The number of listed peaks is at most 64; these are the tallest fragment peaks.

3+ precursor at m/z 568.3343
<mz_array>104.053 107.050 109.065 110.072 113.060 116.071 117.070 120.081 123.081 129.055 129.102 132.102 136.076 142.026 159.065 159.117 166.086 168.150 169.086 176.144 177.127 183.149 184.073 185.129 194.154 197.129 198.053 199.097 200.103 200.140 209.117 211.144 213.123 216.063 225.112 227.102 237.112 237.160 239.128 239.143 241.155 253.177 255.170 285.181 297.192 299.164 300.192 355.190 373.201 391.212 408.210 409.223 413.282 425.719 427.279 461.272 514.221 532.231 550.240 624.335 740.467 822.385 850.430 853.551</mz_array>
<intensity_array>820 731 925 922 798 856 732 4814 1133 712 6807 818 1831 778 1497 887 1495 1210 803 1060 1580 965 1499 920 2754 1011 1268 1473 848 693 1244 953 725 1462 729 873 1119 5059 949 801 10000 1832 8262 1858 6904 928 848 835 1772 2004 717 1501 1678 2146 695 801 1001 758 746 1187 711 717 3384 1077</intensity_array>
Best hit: KVGDKVLLPEYGGTKV (confidence 90%)
Monoisotopic mass: 1701.9665 Da
Share of listed intensity explained: 12%
Bond coverage: 4 of 15
Observed mass: 1701.981 Da
Order taken from the database: K1-L7, P9-E10, G12-V16
Annotated peaks: 850.430 is y8; 425.719 is y8²⁺; 136.076 is Imm-Y; 624.335 is y6; 853.551 is b8; 211.144 is b2-NH3; 461.272 is y5; 740.467 is b7; 427.279 is b8²⁺

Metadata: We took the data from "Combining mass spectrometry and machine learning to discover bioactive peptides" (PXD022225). Species: Mus musculus. Conditions of this sample: material: brain; strain: C57BL/KS; genotype: Lepr db/+; health: lean control; time: age 15 weeks. No enzymatic digestion preceded the measurement of these peptides. The technique used to fragment the peptides was HCD.